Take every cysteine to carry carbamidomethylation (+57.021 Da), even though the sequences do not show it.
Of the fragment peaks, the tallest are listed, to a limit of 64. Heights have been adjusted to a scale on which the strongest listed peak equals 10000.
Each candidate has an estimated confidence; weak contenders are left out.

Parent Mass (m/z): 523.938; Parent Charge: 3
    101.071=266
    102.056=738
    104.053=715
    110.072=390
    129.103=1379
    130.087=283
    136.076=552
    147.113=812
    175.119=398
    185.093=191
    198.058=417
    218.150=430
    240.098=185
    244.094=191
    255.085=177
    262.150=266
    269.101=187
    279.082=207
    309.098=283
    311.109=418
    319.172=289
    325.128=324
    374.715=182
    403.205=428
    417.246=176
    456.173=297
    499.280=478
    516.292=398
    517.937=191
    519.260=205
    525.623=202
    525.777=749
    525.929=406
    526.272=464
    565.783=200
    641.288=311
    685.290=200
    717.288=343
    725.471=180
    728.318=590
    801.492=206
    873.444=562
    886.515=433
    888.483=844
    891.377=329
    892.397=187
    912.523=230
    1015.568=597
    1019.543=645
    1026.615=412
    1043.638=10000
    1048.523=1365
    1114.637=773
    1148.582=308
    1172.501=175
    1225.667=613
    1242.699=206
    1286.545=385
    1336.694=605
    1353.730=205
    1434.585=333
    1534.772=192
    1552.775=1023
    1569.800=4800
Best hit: (pyro)-QSEQVEKNKINNR - 90%
Elemental formula: C64H108N22O24
Explained intensity: 27%
Backbone bonds with an ion: 7 of 12
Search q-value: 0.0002
Precursor neutral mass: 1568.792 Da
Order not fixed by the main ion series: Q1-E3, K7-K9
Labelled peaks: 1569.800 [p]; 1114.637 [y9]; 102.056 [imm E]; 1225.667 [y10-NH3]; 1015.568 [y8]; 499.280 [y8-H2O++]; 886.515 [y7]; 403.205 [y3]; 175.119 [y1]; 516.292 [y4]; 456.173 [b4]; 101.071 [imm Q]; 1242.699 [y10]; 1353.730 [y11-H2O]; 517.937 [p-H2O+++]

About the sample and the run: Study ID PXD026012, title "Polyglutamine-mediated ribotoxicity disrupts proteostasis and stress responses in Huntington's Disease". Organisms in this study: Homo sapiens and Mus musculus. Recorded for this sample: method: HCD, Orbitrap MS/MS peak list (MaxQuant). Cleaved with trypsin. Multiply charged fragments may be listed at their singly charged m/z, since the data were charge-deconvoluted.